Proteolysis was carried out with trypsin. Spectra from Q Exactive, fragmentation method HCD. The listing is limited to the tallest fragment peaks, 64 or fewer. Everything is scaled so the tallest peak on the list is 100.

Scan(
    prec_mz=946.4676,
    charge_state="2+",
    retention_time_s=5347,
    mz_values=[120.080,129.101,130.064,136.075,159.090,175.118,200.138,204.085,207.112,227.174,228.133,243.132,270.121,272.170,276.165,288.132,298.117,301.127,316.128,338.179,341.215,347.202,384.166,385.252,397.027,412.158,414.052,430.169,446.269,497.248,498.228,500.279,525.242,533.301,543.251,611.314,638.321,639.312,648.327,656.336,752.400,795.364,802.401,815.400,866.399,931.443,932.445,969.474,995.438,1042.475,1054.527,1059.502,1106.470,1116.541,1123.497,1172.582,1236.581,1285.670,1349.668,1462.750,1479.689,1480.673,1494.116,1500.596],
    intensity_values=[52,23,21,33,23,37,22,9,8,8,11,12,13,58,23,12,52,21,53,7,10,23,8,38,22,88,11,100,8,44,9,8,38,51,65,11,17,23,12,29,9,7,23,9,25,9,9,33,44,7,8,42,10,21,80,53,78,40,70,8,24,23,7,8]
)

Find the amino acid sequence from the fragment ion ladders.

Precursor (2+) at m/z 946.4676: neutral mass 1890.921 Da.

y ladder from the C-terminus, baseline water + proton = 19.018:
y1 175.118: +156.100 = R
y2 276.165: +101.047 = T
y3 347.202: +71.037 = A
y4 446.269: +99.067 = V
y5 533.301: +87.032 = S
y6 648.327: +115.026 = D
y7 795.364: +147.037 = M(+15.99)
y8 866.399: +71.035 = A
y9 995.438: +129.039 = E
y10 1123.497: +128.059 = Q
y11 1236.581: +113.084 = L/I
y12 1349.668: +113.087 = L/I
y13 1462.750: +113.082 = L/I
From the last y ion to the whole peptide (MH+): 429.18 = an open gap

Reading the b ions from the N-terminus, with a proton (1.007) as the start:
b2 316.128: +315.121 = a gap that could be E + W
b3 430.169: +114.041 = N
b4 543.251: +113.082 = L/I
b5 656.336: +113.085 = L/I

These steps get as far as [315.121]NLLLQEAM[Oxidation]DSVATR, leaving the gaps open. L stands for leucine or isoleucine, which have the same mass.

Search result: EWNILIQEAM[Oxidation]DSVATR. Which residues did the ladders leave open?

- EW: calculated 315.122, observed 315.121
Total: 1890.915 Da calculated, 1890.921 Da from the precursor.

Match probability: 99%
Matched peaks:
ion	m/z
y1	175.118
y2	276.165
y3	347.202
y4	446.269
y5	533.301
y6	648.327
y7	795.364
y8	866.399
y9	995.438
y9++	498.228
y10	1123.497
y11	1236.581
y12	1349.668
y13	1462.750
b2	316.128
b3	430.169
b4	543.251
b5	656.336
y8-CH4SO	802.401
y9-CH4SO	931.443
y10-CH4SO	1059.502
y10-NH3	1106.470
y11-CH4SO	1172.582
y12-CH4SO	1285.670
b2-H2O	298.117
b3-H2O	412.158
b4-H2O	525.242
b5-H2O	638.321
b5-NH3	639.312
b6-NH3	752.400
a2	288.132
internal-NI-CO	200.138
internal-IL	227.174
internal-NI	228.133
internal-WN	301.127
internal-NIL	341.215
Imm-W	159.090
y9-CH4SO iso1	932.445